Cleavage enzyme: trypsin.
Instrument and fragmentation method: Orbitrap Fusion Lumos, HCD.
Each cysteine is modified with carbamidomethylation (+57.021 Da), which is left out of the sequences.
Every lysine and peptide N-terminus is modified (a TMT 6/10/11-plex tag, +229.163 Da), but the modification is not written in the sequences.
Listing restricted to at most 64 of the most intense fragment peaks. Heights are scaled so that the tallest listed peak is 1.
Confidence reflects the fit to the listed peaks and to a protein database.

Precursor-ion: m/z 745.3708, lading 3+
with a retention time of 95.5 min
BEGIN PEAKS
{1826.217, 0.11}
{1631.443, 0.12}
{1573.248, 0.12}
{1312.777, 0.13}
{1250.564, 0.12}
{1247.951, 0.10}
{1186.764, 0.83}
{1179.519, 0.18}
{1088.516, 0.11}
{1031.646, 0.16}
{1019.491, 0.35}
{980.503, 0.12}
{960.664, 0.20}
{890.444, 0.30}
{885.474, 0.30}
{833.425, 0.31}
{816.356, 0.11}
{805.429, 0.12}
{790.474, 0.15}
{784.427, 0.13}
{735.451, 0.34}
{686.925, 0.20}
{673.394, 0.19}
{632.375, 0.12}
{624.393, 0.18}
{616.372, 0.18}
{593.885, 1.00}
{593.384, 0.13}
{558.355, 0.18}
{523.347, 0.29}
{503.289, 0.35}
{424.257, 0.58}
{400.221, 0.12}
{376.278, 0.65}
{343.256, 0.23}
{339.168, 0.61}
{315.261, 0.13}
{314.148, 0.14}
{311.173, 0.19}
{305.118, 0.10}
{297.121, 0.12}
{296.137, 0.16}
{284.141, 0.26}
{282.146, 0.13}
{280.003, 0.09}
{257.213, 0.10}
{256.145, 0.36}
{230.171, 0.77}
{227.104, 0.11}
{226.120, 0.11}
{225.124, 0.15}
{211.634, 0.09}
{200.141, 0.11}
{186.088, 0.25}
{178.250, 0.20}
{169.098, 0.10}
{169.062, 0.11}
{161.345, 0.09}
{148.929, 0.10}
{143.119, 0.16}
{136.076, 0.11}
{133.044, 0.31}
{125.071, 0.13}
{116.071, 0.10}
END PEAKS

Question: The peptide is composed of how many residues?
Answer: Residues: 15.

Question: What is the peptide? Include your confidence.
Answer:
* LCIGCGECAVTCTFK (confidence 0.99)

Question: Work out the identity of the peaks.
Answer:
m/z 133.044: immonium C(cam)
m/z 230.171: whole tag
m/z 315.261: a1
m/z 343.256: b1
m/z 376.278: y1
m/z 503.289: b2
m/z 523.347: y2
m/z 616.372: b3
m/z 624.393: y3
m/z 673.394: b4
m/z 784.427: y4
m/z 805.429: a5
m/z 833.425: b5
m/z 885.474: y5
m/z 890.444: b6
m/z 1019.491: b7
m/z 1179.519: b8
m/z 1250.564: b9

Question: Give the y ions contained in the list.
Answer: y1, y2, y3, y4 and y5.

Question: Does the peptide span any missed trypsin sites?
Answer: Zero.